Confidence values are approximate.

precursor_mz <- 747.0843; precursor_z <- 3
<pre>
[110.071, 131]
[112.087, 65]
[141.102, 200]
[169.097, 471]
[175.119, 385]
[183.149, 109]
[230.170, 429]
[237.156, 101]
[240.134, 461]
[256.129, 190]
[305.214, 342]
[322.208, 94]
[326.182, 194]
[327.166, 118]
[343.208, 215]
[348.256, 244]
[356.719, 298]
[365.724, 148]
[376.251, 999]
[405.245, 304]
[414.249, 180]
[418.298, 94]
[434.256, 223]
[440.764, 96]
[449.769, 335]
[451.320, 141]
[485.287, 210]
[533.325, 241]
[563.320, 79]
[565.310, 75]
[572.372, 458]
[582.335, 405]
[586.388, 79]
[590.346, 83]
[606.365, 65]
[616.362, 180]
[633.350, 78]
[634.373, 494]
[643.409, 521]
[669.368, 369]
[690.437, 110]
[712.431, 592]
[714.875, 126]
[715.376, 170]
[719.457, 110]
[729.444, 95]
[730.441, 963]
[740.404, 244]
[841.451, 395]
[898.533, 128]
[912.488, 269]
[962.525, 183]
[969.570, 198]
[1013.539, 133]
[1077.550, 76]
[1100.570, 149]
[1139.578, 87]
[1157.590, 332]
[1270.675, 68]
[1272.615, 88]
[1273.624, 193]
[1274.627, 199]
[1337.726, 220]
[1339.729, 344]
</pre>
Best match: [+304.2071]-APVASPAALGSTATASPAAPAR (confidence 99%)
PTMs: a TMTpro tag on the N-terminus
Theoretical neutral mass: 2238.2293 Da
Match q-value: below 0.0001
Observed mass: 2238.231 Da
Residues whose order the peaks leave open: P2-V3, P6-A7, P20-A21
Peak annotations:
175.119  y1
343.208  y3
414.249  y4
485.287  y5
582.335  y6
669.368  y7
740.404  y8
841.451  y9
912.488  y10
1013.539  y11
1100.570  y12
1157.590  y13
1270.675  y14
376.251  b1
572.372  b3
643.409  b4
730.441  b5
898.533  b7
969.570  b8
326.182  y3-NH3
565.310  y6-NH3
1139.578  y13-H2O
712.431  b5-H2O
348.256  a1
141.102  int(PA-CO)
169.097  int(PA)
240.134  int(PAA)
256.129  int(ASP)
327.166  int(ASPA)
112.087  imm. R-NH3
305.214  intact tag

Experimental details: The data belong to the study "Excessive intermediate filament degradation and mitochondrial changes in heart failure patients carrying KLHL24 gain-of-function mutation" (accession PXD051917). Sample species: Homo sapiens. Proteolysis: trypsin. Data were collected with HCD fragmentation on Orbitrap Exploris 480.